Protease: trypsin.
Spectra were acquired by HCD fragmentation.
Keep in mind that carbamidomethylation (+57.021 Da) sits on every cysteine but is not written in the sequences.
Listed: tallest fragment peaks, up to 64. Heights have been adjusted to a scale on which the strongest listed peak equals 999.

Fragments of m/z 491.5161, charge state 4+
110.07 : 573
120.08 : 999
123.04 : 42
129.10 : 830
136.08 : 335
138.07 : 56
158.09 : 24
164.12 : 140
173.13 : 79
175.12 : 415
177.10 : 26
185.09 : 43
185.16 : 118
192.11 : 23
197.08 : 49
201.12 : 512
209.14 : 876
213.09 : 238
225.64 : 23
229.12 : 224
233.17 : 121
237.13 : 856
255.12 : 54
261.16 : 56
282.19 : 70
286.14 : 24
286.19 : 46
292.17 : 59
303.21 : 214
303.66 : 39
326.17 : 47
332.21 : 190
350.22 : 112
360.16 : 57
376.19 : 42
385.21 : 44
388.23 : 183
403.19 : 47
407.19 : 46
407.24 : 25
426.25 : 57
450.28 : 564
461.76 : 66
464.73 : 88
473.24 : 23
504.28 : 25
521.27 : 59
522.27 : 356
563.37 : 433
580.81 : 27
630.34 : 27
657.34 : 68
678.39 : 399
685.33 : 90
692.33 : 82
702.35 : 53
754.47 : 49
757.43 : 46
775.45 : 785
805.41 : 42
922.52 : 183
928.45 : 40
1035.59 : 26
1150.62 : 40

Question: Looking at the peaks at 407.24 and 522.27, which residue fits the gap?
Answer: The gap amounts to 115.03; the matching residue is aspartate (D) at residue mass 115.03.

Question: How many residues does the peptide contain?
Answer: 16 residues in total.

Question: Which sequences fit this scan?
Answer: HVIGDYKDIFPDLFKR
Match confidence: 99%

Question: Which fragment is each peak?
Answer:
- 175.12: y1
- 303.21: y2
- 450.28: y3
- 225.64: y3++
- 563.37: y4
- 282.19: y4++
- 678.39: y5
- 775.45: y6
- 388.23: y6++
- 922.52: y7
- 461.76: y7++
- 1035.59: y8
- 1150.62: y9
- 237.13: b2
- 350.22: b3
- 407.24: b4
- 522.27: b5
- 685.33: b6
- 928.45: b8
- 464.73: b8++
- 521.27: b9++
- 158.09: y1-NH3
- 286.19: y2-NH3
- 757.43: y6-H2O
- 332.21: b3-H2O
- 692.33: b12-NH3++
- 209.14: a2
- 657.34: a6
- 185.09: internal PD-CO
- 201.12: internal DI-CO
- 213.09: internal PD
- 229.12: internal DI
- 233.17: internal IF-CO
- 261.16: internal IF
- 286.14: internal IGD
- 292.17: internal YK
- 326.17: internal PDL
- 360.16: internal FPD
- 376.19: internal DIF
- 385.21: internal VIGD
- 407.19: internal DYK
- 473.24: internal DIFP
- 504.28: internal KDIF
- 110.07: imm H
- 120.08: imm F
- 136.08: imm Y

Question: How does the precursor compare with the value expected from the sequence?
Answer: A theoretical m/z of 491.5164 puts the error at -0.5 ppm.

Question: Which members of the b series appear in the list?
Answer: b2, b3, b4, b5, b6, b8 and b9.

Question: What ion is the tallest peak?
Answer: That's imm F at m/z 120.08, in other words the immonium ion of phenylalanine.

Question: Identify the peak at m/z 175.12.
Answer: m/z 175.12 is due to y1, that is, the last residue (R), charge 1+.